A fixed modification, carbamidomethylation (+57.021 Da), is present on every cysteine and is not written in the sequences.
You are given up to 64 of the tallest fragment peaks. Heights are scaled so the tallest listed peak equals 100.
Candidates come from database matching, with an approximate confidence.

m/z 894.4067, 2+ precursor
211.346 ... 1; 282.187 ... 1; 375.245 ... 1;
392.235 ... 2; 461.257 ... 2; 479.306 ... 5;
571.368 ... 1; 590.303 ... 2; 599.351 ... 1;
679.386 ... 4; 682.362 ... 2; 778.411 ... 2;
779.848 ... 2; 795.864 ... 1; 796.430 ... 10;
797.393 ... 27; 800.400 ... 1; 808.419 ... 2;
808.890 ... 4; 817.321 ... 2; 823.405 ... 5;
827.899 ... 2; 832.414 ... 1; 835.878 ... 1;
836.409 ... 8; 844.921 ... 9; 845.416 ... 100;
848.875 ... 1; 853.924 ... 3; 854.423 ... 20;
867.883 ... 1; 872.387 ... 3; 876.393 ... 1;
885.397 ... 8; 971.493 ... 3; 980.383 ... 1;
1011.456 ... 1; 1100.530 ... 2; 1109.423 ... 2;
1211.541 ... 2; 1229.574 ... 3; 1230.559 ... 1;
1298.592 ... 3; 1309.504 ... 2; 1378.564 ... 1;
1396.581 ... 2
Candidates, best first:
- TQR(+6.02)S(+79.97)EEYEAEGQLR(+6.02) (almost certain)
Modified residues: a heavy SILAC label on R3, phosphorylation on S4 and a heavy SILAC label on R14 | Protein's organism: Homo sapiens | Precursor neutral mass: 1786.799 Da | Residues the ladder does not order: T1-Q2, A9-E10, G11-R14
Assignments: 392.235 -> b3, 461.257 -> b4-H3PO4, 479.306 -> y4, 590.303 -> b5-H3PO4, 679.386 -> y6, 779.848 -> y12 2+, 808.419 -> y7, 817.321 -> b6, 845.416 -> precursor-H3PO4 2+, 885.397 -> precursor-H2O 2+, 971.493 -> y8, 980.383 -> b7, 1011.456 -> b8-H3PO4, 1100.530 -> y9, 1109.423 -> b8, 1211.541 -> b10-H3PO4, 1229.574 -> y10, 1298.592 -> y11-H3PO4, 1309.504 -> b10, 1378.564 -> y11-H2O, 1396.581 -> y11

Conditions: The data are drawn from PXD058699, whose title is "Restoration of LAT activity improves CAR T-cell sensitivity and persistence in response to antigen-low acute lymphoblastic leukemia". Sample organism: Homo sapiens. Sample details: strain: Jurkat (CD22BBz CAR clone) co-incubated with NALM6; material: cells; time: 15 min co-incubation; extract: phosphopeptides (TiO2 and Fe-NTA enrichment); fraction: high pH fraction 6. The protein sample was treated with trypsin for digestion. The instrument was Q Exactive HF-X, and the fragmentation method was HCD.